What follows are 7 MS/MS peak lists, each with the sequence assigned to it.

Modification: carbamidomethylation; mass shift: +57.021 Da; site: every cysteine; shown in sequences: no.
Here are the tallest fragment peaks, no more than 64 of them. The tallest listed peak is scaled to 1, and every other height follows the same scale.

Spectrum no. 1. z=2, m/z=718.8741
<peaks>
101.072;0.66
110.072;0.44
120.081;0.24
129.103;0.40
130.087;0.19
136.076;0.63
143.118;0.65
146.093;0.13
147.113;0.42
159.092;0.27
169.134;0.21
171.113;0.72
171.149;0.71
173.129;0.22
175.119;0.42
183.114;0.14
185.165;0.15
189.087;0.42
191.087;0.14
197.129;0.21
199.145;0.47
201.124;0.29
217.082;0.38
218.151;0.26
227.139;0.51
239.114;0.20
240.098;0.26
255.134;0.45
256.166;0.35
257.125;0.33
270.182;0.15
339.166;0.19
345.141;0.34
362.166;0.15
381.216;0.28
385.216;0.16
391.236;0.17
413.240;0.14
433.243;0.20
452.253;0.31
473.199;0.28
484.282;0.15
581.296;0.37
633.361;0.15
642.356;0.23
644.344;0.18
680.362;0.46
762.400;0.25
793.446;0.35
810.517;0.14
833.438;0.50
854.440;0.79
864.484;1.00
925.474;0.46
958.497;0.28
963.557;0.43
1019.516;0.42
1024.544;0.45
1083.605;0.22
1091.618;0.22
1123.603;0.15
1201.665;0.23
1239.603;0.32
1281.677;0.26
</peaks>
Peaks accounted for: 147.113 y(1), 218.151 y(2), 381.216 y(3), 452.253 y(4), 581.296 y(5), 680.362 y(6), 793.446 y(7), 864.484 y(8), 963.557 y(9), 1091.618 y(10), 217.082 b(2), 345.141 b(3), 473.199 b(4), 129.103 y(1)-H2O, 130.087 y(1)-NH3, 201.124 y(2)-NH3, 1201.665 y(11)-H2O, 189.087 a(2), 413.240 int. ALVE, 101.072 Q immonium, 136.076 Y immonium
Proposed peptide: SEQQVALVEAYAK with an M+1 precursor
Probability: 0.90
Calculated monoisotopic mass: 1434.7355 Da
Backbone bonds with an ion: 11 of 12

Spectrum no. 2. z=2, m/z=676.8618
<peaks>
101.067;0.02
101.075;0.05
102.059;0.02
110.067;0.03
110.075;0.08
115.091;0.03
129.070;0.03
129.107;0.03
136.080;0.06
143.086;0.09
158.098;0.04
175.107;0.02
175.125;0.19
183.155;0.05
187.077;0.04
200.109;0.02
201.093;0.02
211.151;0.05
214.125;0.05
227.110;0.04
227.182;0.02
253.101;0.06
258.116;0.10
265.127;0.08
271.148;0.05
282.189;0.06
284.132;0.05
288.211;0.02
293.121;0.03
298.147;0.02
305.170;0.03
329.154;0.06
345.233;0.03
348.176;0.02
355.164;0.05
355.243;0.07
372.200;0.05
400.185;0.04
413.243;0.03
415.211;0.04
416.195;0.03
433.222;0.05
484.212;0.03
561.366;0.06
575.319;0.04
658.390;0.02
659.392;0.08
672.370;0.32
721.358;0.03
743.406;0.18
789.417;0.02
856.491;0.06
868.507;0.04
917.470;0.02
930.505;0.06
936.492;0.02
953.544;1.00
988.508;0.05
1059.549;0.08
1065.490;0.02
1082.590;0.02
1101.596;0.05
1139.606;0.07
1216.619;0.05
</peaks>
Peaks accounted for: 575.319 y(5), 672.370 y(6), 743.406 y(7), 372.200 y(7)²⁺, 856.491 y(8), 953.544 y(9), 1082.590 y(10), 1139.606 y(11), 400.185 b(5), 355.164 int. AGEP
Proposed peptide: AAAGEPLAPTEVAR
Probability: 0.99
Calculated monoisotopic mass: 1351.7096 Da
Backbone bonds with an ion: 7 of 13

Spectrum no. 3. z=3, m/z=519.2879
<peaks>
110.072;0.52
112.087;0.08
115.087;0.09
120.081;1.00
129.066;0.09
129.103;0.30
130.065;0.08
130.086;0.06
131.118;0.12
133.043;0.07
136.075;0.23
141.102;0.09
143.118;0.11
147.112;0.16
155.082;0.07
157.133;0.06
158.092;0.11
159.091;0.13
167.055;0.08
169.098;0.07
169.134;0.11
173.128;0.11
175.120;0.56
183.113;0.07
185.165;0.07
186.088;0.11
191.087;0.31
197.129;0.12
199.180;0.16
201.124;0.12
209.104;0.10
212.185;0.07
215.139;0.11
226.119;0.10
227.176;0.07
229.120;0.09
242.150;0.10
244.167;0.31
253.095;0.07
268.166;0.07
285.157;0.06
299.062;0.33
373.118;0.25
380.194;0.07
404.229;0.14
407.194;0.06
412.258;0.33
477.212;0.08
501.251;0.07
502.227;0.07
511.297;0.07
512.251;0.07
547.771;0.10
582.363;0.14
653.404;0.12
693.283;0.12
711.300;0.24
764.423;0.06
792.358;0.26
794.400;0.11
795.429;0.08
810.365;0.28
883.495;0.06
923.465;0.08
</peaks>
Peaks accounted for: 147.112 y(1), 244.167 y(2), 412.258 y(4), 582.363 y(6), 653.404 y(7), 883.495 y(9), 129.066 b(2), 129.103 y(1)-H2O, 130.086 y(1)-NH3, 242.150 int. AGL, 268.166 int. GLP, 285.157 int. GQV, 120.081 F immonium
Proposed peptide: GAFGQVLTEAGLPAPK
Probability: 0.90
Calculated monoisotopic mass: 1554.8406 Da
Backbone bonds with an ion: 7 of 15

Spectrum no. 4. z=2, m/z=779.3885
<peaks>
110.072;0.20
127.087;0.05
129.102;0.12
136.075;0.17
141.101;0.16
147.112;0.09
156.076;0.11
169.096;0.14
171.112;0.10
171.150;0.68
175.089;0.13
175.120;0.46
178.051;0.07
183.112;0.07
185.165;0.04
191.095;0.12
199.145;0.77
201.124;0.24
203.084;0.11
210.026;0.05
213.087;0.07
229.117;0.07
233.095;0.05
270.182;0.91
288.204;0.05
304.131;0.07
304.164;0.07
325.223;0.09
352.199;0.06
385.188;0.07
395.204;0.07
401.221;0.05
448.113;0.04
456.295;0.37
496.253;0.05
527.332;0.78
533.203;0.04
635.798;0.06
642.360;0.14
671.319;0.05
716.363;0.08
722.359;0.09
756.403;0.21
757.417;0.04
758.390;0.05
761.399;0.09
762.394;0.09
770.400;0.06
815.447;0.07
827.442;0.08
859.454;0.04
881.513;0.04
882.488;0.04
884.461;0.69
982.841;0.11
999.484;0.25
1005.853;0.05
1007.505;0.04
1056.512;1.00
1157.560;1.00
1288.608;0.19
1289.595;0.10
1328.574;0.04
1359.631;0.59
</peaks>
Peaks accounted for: 175.120 y(1), 304.164 y(2), 401.221 y(3), 999.484 b(10), 1157.560 b(12), 171.112 a(2), 770.400 precursor-H2O²⁺
Proposed peptide: TPAGRTSGDRTGPER
Probability: 0.85
Other possibilities: something else, probability 0.15
Calculated monoisotopic mass: 1556.7655 Da
Backbone bonds with an ion: 4 of 14

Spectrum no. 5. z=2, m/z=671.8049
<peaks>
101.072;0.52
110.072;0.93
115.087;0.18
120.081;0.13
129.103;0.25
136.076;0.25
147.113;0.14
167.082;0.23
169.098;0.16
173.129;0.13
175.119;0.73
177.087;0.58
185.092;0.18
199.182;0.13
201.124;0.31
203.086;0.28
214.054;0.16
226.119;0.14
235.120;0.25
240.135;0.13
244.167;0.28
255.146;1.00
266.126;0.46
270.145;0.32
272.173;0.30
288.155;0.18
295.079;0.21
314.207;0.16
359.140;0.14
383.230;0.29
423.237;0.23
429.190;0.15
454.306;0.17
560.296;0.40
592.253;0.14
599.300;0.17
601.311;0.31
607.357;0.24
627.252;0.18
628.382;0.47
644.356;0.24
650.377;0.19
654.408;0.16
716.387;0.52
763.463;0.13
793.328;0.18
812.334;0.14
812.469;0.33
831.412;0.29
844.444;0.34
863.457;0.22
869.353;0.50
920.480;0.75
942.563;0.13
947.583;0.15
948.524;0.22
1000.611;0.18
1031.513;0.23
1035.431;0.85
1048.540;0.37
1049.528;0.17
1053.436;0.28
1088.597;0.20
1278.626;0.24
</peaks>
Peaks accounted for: 177.087 y(2), 592.253 b(6), 812.334 b(8), 869.353 b(9), 1053.436 b(11), 1035.431 b(11)-H2O, 101.072 Q immonium, 110.072 H immonium, 136.076 Y immonium
Proposed peptide: GGQPHDYGGPSLSA
Probability: 0.90
Calculated monoisotopic mass: 1341.5949 Da
Backbone bonds with an ion: 5 of 13

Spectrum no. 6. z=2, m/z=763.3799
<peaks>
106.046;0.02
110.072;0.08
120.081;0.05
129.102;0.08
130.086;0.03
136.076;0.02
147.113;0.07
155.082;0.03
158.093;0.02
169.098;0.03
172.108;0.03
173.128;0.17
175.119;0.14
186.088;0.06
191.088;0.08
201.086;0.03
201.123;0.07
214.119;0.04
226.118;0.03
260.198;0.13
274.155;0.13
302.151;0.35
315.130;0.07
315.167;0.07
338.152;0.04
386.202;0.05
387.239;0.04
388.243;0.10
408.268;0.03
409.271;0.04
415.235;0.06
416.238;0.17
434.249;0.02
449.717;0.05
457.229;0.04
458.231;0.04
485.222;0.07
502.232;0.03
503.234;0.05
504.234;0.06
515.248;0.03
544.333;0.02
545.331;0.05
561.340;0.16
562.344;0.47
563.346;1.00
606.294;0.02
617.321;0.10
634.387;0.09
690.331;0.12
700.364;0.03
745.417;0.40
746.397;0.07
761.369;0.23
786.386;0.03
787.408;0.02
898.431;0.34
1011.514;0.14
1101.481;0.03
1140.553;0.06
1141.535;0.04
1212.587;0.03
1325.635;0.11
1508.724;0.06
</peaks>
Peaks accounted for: 175.119 y(1), 690.331 y(6), 761.369 y(7), 898.431 y(8), 449.717 y(8)²⁺, 1011.514 y(9), 1140.553 y(10), 606.294 y(11)²⁺, 1325.635 y(12), 201.123 b(2), 315.167 b(3), 386.202 b(4), 515.248 b(5), 158.093 y(1)-NH3, 173.128 a(2), 186.088 int. AGG, 315.130 int. NAE, 110.072 H immonium
Proposed peptide: TVNAEIHAGGNTWR
Probability: 0.99
Calculated monoisotopic mass: 1524.7433 Da
Backbone bonds with an ion: 8 of 13

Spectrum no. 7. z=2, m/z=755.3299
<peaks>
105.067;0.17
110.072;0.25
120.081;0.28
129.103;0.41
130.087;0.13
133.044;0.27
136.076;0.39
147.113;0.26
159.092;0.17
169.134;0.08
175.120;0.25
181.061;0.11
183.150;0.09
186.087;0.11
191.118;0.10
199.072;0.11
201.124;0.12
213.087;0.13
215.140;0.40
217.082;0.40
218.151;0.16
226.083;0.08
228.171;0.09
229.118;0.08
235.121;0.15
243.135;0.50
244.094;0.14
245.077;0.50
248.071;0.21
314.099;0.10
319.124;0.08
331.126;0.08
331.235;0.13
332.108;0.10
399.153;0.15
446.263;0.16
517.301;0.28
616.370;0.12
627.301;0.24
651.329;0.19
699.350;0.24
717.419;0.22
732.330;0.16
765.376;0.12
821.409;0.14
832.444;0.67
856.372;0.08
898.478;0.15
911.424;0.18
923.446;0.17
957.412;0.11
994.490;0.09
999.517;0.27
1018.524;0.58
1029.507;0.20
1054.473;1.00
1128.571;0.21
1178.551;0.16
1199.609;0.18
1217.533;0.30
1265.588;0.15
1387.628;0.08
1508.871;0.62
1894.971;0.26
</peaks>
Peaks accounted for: 147.113 y(1), 218.151 y(2), 331.235 y(3), 446.263 y(4), 517.301 y(5), 616.370 y(6), 717.419 y(7), 832.444 y(8), 1018.524 y(9), 1178.551 y(10), 1265.588 y(11), 245.077 b(2), 332.108 b(3), 129.103 y(1)-H2O, 130.087 y(1)-NH3, 201.124 y(2)-NH3, 314.099 b(3)-H2O, 217.082 a(2), 133.044 C(cam) immonium, 159.092 W immonium
Proposed peptide: DESCWDTVADLAK
Probability: 0.99
Calculated monoisotopic mass: 1508.6453 Da
Backbone bonds with an ion: 11 of 12

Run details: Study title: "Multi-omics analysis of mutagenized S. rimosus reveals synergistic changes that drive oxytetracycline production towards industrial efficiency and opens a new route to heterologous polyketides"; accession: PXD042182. Species sampled: Streptomyces rimosus subsp. rimosus. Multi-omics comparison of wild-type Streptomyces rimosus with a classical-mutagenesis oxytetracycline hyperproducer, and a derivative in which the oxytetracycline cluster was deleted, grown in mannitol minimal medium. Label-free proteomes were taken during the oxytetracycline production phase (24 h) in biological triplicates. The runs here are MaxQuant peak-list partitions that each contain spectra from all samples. Digestion of the proteins employed trypsin. Analysis was carried out on Q Exactive HF. Fragment peaks have been charge-reduced to 1+ wherever their charge could be determined.